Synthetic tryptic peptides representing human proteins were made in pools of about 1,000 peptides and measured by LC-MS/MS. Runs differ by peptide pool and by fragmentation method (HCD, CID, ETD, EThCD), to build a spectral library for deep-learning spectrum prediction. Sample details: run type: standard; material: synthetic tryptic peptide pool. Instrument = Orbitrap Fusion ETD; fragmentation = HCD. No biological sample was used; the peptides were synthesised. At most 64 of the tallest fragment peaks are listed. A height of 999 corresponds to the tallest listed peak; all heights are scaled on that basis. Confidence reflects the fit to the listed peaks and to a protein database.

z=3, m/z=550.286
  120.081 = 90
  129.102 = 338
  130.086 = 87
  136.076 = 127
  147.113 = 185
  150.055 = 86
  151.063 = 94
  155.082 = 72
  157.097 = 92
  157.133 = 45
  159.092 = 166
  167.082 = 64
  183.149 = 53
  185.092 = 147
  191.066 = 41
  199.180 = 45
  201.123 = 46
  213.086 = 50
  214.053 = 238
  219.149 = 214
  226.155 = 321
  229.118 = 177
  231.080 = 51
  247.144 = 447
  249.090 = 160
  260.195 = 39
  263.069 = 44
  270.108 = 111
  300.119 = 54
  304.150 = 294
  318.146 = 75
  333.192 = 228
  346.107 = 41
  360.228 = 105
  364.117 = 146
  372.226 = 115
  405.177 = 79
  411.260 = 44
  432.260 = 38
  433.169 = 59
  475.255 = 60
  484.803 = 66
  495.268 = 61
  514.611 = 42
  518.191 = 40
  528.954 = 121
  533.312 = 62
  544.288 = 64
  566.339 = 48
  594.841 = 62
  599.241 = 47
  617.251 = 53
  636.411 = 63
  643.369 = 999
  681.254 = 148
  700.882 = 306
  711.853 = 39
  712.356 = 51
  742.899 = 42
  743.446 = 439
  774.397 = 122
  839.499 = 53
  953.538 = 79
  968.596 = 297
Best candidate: TM[Oxidation]DPGYPKPITVWK
Estimated confidence: high
Modifications: oxidation on M2 | Chemical formula: C77H117N17O21S | Calculated mass: 1647.8331 Da | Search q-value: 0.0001 | Order not shown by the fragments: P7-K8, P9-I10
Assignments:
| m/z | ion |
|---|---|
| 147.11 | y(1) |
| 333.19 | y(2) |
| 432.26 | y(3) |
| 533.31 | y(4) |
| 743.45 | y(6) |
| 372.23 | y(6)^2 |
| 968.60 | y(8) |
| 484.80 | y(8)^2 |
| 594.84 | y(10)^2 |
| 643.37 | y(11)^2 |
| 700.88 | y(12)^2 |
| 774.40 | y(13)^2 |
| 249.09 | b(2) |
| 364.12 | b(3) |
| 518.19 | b(5) |
| 681.25 | b(6) |
| 129.10 | y(1)-H2O |
| 130.09 | y(1)-NH3 |
| 185.09 | b(2)-CH4SO |
| 231.08 | b(2)-H2O |
| 300.12 | b(3)-CH4SO |
| 346.11 | b(3)-H2O |
| 617.25 | b(6)-CH4SO |
| 528.95 | p-CH4SO^3 |
| 155.08 | PG internal |
| 201.12 | TV internal |
| 213.09 | DP internal |
| 226.16 | PK internal |
| 263.07 | M[Oxidation]D internal |
| 270.11 | DPG internal |
| 318.15 | PGY internal |
| 411.26 | PITV internal |
| 433.17 | DPGY internal |
| 636.41 | PKPITV internal |
| 136.08 | immonium Y |
| 159.09 | immonium W |